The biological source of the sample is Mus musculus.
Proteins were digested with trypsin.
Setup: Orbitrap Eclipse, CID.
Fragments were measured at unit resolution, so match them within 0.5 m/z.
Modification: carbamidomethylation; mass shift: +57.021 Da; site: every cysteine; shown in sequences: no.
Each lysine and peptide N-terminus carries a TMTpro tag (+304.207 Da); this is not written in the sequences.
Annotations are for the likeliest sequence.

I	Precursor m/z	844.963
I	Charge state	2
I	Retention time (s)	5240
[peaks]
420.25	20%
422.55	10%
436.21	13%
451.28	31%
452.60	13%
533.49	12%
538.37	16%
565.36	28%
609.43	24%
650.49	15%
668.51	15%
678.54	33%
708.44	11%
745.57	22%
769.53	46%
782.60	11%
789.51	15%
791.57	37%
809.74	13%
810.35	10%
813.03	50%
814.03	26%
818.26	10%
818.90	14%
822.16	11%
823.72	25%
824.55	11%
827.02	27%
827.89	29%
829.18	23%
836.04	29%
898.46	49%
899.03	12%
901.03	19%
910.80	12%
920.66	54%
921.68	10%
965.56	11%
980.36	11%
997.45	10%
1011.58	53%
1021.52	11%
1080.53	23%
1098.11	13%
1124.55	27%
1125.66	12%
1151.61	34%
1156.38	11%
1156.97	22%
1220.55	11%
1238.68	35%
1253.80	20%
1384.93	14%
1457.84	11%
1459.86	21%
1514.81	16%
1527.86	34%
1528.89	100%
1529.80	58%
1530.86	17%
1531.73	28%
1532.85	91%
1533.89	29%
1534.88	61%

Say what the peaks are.
y1 +K = 451.28, y2 +S = 538.37, y3 +A = 609.43, y4 +C = 769.53, y5 +E = 898.46, y6 +L = 1011.58, y7 +L = 1124.55, y8 +E = 1253.80, b1 +M = 436.21, b2 +E = 565.36, b3 +L = 678.54, b4 +L = 791.57, b5 +E = 920.66, b6 +C = 1080.53, b7 +A = 1151.61, b8 +S = 1238.68, b8-H2O = 1220.55, a3 = 650.49, precursor-H2O(2+) = 836.04, b5 isotope = 921.68, y7 isotope = 1125.66

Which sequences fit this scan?
MELLECASK, 0.99

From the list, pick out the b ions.
b1, b2, b3, b4, b5, b6, b7 and b8.